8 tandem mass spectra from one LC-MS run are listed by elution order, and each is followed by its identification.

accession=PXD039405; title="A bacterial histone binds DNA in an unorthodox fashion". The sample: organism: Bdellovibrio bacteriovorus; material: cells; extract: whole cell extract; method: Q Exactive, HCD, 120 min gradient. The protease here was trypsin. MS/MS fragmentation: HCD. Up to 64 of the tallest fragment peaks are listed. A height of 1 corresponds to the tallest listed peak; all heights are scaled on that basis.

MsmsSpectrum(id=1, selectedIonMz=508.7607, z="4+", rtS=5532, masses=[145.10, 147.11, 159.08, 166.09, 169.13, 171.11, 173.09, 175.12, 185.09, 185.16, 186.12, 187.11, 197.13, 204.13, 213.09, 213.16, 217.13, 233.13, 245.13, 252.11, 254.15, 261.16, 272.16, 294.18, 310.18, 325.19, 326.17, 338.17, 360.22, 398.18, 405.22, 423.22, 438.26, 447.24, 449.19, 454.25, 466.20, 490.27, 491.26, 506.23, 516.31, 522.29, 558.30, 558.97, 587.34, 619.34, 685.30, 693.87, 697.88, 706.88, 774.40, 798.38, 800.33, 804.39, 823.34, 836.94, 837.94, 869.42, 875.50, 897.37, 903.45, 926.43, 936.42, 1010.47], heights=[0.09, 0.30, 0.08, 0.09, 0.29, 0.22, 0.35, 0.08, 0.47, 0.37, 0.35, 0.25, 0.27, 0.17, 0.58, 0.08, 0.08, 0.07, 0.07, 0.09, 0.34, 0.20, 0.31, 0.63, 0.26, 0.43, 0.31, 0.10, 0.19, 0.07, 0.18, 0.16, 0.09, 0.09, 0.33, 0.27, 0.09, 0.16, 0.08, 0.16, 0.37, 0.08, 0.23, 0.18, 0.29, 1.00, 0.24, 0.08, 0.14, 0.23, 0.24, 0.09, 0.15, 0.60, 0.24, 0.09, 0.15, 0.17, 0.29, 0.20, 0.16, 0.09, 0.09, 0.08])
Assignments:
* 147.11 = y(1)
* 294.18 = y(2)
* 423.22 = y(3)
* 522.29 = y(4)
* 619.34 = y(5)
* 310.18 = y(5)++
* 875.50 = y(8)
* 438.26 = y(8)++
* 706.88 = y(13)++
* 836.94 = y(15)++
* 558.30 = y(15)+++
* 245.13 = b(2)
* 405.22 = y(3)-H2O
* 697.88 = y(13)-H2O++
* 217.13 = a(2)
* 326.17 = int. PVE
* 398.18 = int. PYH
* 685.30 = int. PYHSAE
Assignment: FPDPYHSAELAGKPVEFK
Probability: 99%

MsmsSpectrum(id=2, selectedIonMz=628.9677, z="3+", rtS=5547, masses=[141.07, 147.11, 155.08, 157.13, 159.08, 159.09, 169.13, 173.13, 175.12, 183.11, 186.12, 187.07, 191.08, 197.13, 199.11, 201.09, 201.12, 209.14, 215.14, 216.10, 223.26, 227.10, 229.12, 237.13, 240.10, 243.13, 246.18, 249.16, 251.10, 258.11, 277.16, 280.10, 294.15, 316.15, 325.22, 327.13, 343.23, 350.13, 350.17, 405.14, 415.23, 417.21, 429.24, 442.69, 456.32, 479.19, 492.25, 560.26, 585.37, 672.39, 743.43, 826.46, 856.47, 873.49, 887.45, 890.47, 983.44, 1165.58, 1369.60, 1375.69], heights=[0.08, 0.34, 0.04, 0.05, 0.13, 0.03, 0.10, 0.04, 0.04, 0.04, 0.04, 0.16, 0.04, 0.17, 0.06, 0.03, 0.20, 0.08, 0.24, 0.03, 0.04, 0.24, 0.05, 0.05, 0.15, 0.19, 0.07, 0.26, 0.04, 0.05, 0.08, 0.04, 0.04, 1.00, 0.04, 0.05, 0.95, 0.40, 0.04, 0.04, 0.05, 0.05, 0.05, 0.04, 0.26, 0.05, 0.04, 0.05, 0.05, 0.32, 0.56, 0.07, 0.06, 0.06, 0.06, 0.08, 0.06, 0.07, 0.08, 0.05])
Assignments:
* 147.11 = y(1)
* 246.18 = y(2)
* 343.23 = y(3)
* 456.32 = y(4)
* 585.37 = y(5)
* 672.39 = y(6)
* 743.43 = y(7)
* 890.47 = y(8)
* 1165.58 = y(11)
* 187.07 = b(2)
* 350.13 = b(3)
* 325.22 = y(3)-H2O
* 159.08 = a(2)
* 169.13 = int. PV-CO
* 197.13 = int. PV
* 215.14 = int. LE-CO
* 216.10 = int. QS
* 240.10 = int. EQ-H2O
* 243.13 = int. LE
* 249.16 = int. YL-CO
* 258.11 = int. EQ
* 277.16 = int. YL
Assignment: ADYLEQSSTM[Oxidation]ASEIPVK
Probability: 99%

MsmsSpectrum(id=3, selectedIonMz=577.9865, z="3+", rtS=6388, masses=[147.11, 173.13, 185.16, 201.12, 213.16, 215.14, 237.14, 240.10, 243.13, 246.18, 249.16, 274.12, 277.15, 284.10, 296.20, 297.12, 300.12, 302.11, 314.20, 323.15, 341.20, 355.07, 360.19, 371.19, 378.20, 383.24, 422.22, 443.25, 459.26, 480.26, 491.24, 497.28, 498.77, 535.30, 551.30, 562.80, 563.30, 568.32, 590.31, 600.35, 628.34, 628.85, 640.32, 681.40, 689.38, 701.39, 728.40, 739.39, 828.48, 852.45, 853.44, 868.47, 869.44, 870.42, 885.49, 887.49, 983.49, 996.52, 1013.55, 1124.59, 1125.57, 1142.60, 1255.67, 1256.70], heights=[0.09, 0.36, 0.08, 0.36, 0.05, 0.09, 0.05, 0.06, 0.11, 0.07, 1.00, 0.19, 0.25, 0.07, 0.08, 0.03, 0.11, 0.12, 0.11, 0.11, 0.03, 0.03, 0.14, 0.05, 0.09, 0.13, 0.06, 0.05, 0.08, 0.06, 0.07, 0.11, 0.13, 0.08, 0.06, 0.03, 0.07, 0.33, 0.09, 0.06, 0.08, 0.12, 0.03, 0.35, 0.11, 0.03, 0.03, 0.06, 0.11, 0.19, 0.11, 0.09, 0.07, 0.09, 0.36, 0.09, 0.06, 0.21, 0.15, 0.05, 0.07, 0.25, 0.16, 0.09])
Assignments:
* 147.11 = y(1)
* 246.18 = y(2)
* 383.24 = y(3)
* 497.28 = y(4)
* 568.32 = y(5)
* 681.40 = y(6)
* 341.20 = y(6)++
* 828.48 = y(7)
* 885.49 = y(8)
* 443.25 = y(8)++
* 1013.55 = y(9)
* 1142.60 = y(10)
* 1255.67 = y(11)
* 628.34 = y(11)++
* 728.40 = y(13)++
* 277.15 = b(2)
* 378.20 = b(3)
* 480.26 = y(4)-NH3
* 551.30 = y(5)-NH3
* 868.47 = y(8)-NH3
* 996.52 = y(9)-NH3
* 498.77 = y(9)-NH3++
* 1124.59 = y(10)-H2O
* 1125.57 = y(10)-NH3
* 562.80 = y(10)-H2O++
* 563.30 = y(10)-NH3++
* 360.19 = b(3)-H2O
* 459.26 = b(4)-H2O
* 701.39 = b(6)-H2O
* 249.16 = a(2)
* 173.13 = int. TV-CO
* 185.16 = int. VI-CO
* 201.12 = int. TV
* 213.16 = int. VI
* 215.14 = int. LT
* 237.14 = int. HV
* 243.13 = int. IE
* 296.20 = int. LTV-H2O
* 314.20 = int. LTV
* 323.15 = int. ANH
* 371.19 = int. IEQ
* 422.22 = int. ANHV
* 628.85 = y(11)++ 13C
Assignment: YLTVIEQGFLANHVK
Probability: 99%

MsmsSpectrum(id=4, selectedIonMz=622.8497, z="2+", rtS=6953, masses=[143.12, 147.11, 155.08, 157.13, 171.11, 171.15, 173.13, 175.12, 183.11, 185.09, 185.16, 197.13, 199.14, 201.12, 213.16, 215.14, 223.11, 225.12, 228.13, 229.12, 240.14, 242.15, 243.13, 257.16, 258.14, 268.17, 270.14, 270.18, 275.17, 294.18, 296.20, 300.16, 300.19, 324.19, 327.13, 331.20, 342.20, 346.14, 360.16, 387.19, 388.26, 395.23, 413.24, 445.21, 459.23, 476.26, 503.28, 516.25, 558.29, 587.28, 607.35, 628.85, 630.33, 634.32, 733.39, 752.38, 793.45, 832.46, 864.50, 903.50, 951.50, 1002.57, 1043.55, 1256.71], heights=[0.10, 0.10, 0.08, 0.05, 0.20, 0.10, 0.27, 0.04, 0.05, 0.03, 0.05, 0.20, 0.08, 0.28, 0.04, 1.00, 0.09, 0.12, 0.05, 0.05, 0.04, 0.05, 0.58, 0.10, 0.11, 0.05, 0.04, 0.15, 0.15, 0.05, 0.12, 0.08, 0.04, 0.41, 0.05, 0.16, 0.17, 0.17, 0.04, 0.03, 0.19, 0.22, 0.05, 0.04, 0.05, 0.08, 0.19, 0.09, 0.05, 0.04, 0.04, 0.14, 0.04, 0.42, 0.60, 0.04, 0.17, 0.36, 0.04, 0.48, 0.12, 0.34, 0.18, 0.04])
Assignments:
* 147.11 = y(1)
* 275.17 = y(2)
* 388.26 = y(3)
* 503.28 = y(4)
* 634.32 = y(5)
* 733.39 = y(6)
* 832.46 = y(7)
* 903.50 = y(8)
* 1002.57 = y(9)
* 243.13 = b(2)
* 342.20 = b(3)
* 413.24 = b(4)
* 257.16 = y(2)-H2O
* 258.14 = y(2)-NH3
* 225.12 = b(2)-H2O
* 324.19 = b(3)-H2O
* 395.23 = b(4)-H2O
* 215.14 = a(2)
* 143.12 = int. VA-CO
* 171.11 = int. VA
* 171.15 = int. VV-CO
* 185.16 = int. IV-CO
* 199.14 = int. VV
* 201.12 = int. DL-CO
* 213.16 = int. IV
* 229.12 = int. DL
* 242.15 = int. LQ
* 270.18 = int. VAV
* 346.14 = int. VMD
* 360.16 = int. MDL
* 445.21 = int. VVMD
* 459.23 = int. VMDL
Assignment: EIVAVVMDLQK
Probability: 99%

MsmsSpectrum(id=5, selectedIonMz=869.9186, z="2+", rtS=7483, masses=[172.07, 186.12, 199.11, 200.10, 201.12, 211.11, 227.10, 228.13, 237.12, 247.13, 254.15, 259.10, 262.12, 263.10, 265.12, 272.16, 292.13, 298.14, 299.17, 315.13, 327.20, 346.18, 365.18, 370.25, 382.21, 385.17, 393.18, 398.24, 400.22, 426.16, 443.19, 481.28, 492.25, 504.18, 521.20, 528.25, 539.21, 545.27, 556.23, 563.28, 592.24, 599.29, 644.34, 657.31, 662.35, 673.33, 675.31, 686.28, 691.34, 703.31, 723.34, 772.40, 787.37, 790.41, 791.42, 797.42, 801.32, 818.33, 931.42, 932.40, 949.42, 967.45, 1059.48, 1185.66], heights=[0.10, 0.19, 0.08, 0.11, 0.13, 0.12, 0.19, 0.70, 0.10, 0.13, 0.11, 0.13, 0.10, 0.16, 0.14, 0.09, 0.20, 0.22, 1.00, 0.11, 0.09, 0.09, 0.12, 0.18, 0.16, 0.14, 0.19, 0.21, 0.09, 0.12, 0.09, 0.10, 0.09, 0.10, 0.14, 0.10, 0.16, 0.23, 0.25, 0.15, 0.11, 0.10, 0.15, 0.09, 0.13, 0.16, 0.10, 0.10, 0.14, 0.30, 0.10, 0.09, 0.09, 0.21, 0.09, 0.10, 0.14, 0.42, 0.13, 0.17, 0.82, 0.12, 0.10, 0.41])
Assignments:
* 247.13 = y(2)
* 723.34 = y(7)
* 949.42 = y(9)
* 228.13 = b(2)
* 299.17 = b(3)
* 398.24 = b(4)
* 662.35 = b(6)
* 790.41 = b(7)
* 931.42 = y(9)-H2O
* 932.40 = y(9)-NH3
* 1059.48 = y(10)-H2O
* 211.11 = b(2)-NH3
* 481.28 = b(5)-H2O
* 644.34 = b(6)-H2O
* 772.40 = b(7)-H2O
* 370.25 = a(4)
* 254.15 = int. AVT-H2O
* 259.10 = int. SGN
* 272.16 = int. AVT
* 298.14 = int. PEA
* 385.17 = int. PEAS
* 393.18 = int. TYQ
* 400.22 = int. QAVT
* 492.25 = int. VTYQ
* 556.23 = int. PEASGN
Assignment: VQAVTYQPEASGNFDL
Probability: 90%

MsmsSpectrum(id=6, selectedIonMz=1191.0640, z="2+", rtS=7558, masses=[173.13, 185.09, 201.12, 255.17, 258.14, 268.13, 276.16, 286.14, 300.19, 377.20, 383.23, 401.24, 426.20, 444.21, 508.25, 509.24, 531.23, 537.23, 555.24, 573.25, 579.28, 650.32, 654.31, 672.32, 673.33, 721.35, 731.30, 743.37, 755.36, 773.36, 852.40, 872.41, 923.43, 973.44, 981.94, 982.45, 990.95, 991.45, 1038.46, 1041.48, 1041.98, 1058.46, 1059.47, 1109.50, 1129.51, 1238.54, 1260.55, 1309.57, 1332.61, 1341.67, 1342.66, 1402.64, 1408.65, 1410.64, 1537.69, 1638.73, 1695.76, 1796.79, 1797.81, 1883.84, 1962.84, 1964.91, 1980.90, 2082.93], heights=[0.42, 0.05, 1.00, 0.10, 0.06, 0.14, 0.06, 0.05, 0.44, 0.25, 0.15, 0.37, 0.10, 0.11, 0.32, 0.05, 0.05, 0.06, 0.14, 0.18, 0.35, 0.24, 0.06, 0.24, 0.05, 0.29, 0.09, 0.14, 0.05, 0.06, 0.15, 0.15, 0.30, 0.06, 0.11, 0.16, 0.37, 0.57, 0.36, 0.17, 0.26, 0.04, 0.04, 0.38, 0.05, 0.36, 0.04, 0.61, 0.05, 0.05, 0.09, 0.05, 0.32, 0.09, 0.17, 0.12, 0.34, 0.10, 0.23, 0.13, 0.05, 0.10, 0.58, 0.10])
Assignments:
* 276.16 = y(2)
* 377.20 = y(3)
* 508.25 = y(4)
* 579.28 = y(5)
* 650.32 = y(6)
* 721.35 = y(7)
* 852.40 = y(8)
* 923.43 = y(9)
* 1038.46 = y(10)
* 1109.50 = y(11)
* 1238.54 = y(12)
* 1309.57 = y(13)
* 1408.65 = y(14)
* 1537.69 = y(15)
* 1638.73 = y(16)
* 1695.76 = y(17)
* 1883.84 = y(19)
* 1980.90 = y(20)
* 990.95 = y(20)++
* 1041.48 = y(21)++
* 201.12 = b(2)
* 300.19 = b(3)
* 401.24 = b(4)
* 258.14 = y(2)-H2O
* 981.94 = y(20)-H2O++
* 982.45 = y(20)-NH3++
* 383.23 = b(4)-H2O
* 173.13 = a(2)
* 185.09 = int. PS
* 268.13 = int. TPS-H2O
* 286.14 = int. TPS
* 444.21 = int. PSTGT
* 573.25 = int. PSTGTE
* 991.45 = y(20)++ 13C
* 1041.98 = y(21)++ 13C
Assignment: SLVTPSTGTEVAEADAMAAAMTEK
Probability: 99%

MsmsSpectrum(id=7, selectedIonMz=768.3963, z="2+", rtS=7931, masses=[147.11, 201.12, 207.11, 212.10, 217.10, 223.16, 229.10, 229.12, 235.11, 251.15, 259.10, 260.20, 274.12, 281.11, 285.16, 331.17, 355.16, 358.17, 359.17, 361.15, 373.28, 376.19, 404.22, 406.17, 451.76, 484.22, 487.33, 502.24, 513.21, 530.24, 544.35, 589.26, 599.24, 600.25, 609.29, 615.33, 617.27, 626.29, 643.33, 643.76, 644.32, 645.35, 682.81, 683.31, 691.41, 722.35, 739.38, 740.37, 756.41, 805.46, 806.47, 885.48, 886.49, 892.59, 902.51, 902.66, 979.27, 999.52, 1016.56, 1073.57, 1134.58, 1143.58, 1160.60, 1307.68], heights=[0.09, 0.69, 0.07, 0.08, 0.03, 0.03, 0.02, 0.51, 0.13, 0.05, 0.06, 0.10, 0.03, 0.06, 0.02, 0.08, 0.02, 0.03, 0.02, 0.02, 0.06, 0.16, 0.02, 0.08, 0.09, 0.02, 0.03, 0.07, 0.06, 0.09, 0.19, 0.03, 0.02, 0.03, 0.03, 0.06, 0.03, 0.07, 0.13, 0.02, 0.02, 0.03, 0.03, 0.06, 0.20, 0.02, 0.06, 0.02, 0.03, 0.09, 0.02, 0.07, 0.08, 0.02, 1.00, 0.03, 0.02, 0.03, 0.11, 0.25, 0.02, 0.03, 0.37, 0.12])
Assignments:
* 147.11 = y(1)
* 260.20 = y(2)
* 373.28 = y(3)
* 487.33 = y(4)
* 544.35 = y(5)
* 691.41 = y(6)
* 805.46 = y(7)
* 902.51 = y(8)
* 451.76 = y(8)++
* 1016.56 = y(9)
* 1073.57 = y(10)
* 1160.60 = y(11)
* 1307.68 = y(12)
* 229.12 = b(2)
* 376.19 = b(3)
* 885.48 = y(8)-NH3
* 999.52 = y(9)-NH3
* 1143.58 = y(11)-NH3
* 358.17 = b(3)-H2O
* 502.24 = b(5)-H2O
* 617.27 = b(6)-NH3
* 201.12 = a(2)
* 207.11 = int. FS-CO
* 212.10 = int. NP
* 217.10 = int. FS-H2O
* 235.11 = int. FS
* 259.10 = int. SGN
* 285.16 = int. GNL
* 359.17 = int. PNF
* 406.17 = int. FSGN
* 530.24 = int. PNFGN
* 886.49 = y(8)-NH3 13C
Assignment: DLFSGNPNFGNLLK
Probability: 99%

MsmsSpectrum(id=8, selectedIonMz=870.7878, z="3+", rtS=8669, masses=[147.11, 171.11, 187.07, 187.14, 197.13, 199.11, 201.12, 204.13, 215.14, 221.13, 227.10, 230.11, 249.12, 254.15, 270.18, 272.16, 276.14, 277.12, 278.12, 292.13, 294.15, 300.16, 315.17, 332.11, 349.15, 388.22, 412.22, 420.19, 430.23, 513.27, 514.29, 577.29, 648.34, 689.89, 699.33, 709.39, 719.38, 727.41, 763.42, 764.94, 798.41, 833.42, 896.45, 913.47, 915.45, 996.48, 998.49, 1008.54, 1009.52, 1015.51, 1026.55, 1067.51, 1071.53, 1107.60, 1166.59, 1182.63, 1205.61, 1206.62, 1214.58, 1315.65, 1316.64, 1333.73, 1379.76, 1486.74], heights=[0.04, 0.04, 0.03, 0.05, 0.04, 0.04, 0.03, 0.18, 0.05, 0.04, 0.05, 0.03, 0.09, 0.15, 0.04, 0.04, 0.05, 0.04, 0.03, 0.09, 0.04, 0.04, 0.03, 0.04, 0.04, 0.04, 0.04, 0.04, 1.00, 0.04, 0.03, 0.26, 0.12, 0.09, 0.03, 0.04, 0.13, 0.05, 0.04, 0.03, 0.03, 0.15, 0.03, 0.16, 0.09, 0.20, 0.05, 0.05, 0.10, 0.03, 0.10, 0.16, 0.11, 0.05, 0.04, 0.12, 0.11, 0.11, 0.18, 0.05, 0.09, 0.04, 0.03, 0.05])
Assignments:
* 147.11 = y(1)
* 204.13 = y(2)
* 430.23 = y(4)
* 577.29 = y(5)
* 648.34 = y(6)
* 719.38 = y(7)
* 833.42 = y(8)
* 996.48 = y(9)
* 1067.51 = y(10)
* 1214.58 = y(11)
* 1315.65 = y(12)
* 215.14 = b(2)
* 514.29 = b(5)
* 727.41 = b(7)
* 913.47 = b(9)
* 1026.55 = b(10)
* 1182.63 = b(12)
* 315.17 = y(3)-H2O
* 412.22 = y(4)-H2O
* 197.13 = b(2)-H2O
* 709.39 = b(7)-H2O
* 896.45 = b(9)-NH3
* 1008.54 = b(10)-H2O
* 1009.52 = b(10)-NH3
* 1107.60 = b(11)-H2O
* 1379.76 = b(14)-NH3
* 187.14 = a(2)
* 171.11 = int. LG
* 187.07 = int. GE
* 199.11 = int. PE-CO
* 221.13 = int. TF-CO
* 227.10 = int. PE
* 249.12 = int. TF
* 254.15 = int. TLG-H2O
* 270.18 = int. LVG
* 272.16 = int. TLG
* 278.12 = int. YN
* 300.16 = int. LGE
* 349.15 = int. AYN
* 420.19 = int. AYNA
Assignment: LTLGENVADLVGLTFAYNAAFPEGK
Probability: 98%